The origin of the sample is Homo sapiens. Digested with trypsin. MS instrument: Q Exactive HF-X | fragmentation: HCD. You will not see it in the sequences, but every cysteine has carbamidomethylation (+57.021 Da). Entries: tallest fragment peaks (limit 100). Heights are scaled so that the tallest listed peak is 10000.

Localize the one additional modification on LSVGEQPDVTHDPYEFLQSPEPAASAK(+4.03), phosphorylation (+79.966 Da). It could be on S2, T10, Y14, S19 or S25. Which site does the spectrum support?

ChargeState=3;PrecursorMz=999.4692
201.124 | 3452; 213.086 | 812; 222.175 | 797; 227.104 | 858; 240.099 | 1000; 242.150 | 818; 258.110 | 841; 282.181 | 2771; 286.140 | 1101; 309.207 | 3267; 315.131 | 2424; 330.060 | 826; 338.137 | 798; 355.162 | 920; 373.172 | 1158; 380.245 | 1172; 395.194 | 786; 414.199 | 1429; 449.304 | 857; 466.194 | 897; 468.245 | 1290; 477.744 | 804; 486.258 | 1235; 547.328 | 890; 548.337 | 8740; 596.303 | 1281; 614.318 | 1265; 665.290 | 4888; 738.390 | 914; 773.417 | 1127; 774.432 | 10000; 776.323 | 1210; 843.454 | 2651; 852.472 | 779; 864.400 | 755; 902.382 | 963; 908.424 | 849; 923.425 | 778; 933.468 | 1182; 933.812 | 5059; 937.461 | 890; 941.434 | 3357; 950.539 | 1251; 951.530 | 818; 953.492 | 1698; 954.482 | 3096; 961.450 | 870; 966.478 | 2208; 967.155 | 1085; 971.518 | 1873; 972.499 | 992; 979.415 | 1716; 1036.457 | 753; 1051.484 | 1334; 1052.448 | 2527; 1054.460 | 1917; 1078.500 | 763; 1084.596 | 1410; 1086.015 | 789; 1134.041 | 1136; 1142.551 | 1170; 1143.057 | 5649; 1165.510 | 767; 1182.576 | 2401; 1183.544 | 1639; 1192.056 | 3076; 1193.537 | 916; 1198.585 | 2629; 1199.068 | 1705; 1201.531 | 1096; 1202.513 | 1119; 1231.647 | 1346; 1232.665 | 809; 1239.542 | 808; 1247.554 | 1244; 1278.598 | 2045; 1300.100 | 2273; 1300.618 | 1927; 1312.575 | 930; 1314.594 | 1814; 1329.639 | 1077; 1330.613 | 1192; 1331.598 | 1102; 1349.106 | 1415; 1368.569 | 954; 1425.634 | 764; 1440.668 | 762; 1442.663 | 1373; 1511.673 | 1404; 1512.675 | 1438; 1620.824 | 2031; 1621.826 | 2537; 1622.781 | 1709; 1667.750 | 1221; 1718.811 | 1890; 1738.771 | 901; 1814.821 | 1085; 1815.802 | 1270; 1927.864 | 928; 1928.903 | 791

For y9 at 941.434, y11 at 1182.576 and b15 at 1667.750, S19 gives a match and placement on Y14 gives none. Ion(s) y3 at 309.207, y6 at 548.337 and y8 at 774.432: match for S19, no match for S25. Placement on S19 fits y9 at 941.434, y11 at 1182.576 and b12 at 1278.598; placement on T10 does not. The modification resides on S19; written in full, LSVGEQPDVTHDPYEFLQS(+79.97)PEPAASAK(+4.03).

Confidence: confident
Peak annotations: 201.124 -> b2, 213.086 -> internal PD, 222.175 -> y2, 227.104 -> internal PE, 240.099 -> internal EQ-H2O, 242.150 -> internal LQ, 258.110 -> internal EQ, 282.181 -> b3-H2O, 286.140 -> internal VGE, 309.207 -> y3, 315.131 -> internal GEQ, 355.162 -> internal EQP, 373.172 -> internal SVGE, 380.245 -> y4, 395.194 -> internal PEPA, 414.199 -> internal VGEQ, 468.245 -> b5-H2O, 486.258 -> b5, 548.337 -> y6, 596.303 -> b6-H2O, 614.318 -> b6, 665.290 -> internal PDVTHD, 774.432 -> y8, 843.454 -> y9-H3PO4, 923.425 -> y9-H2O, 941.434 -> y9, 971.518 -> y10-H3PO4, 1036.457 -> y18++, 1051.484 -> y10-H2O, 1052.448 -> y10-NH3, 1084.596 -> y11-H3PO4, 1086.015 -> y19++, 1143.057 -> y21-H3PO4++, 1182.576 -> y11, 1183.544 -> y21-NH3++, 1192.056 -> y21++, 1247.554 -> y22-NH3++, 1278.598 -> b12, 1329.639 -> y12, 1349.106 -> y24++, 1440.668 -> y13-H2O, 1620.824 -> y15-H3PO4, 1621.826 -> y15-H3PO4 isotope, 1667.750 -> b15, 1718.811 -> y15, 1814.821 -> b16, 1815.802 -> y16-H2O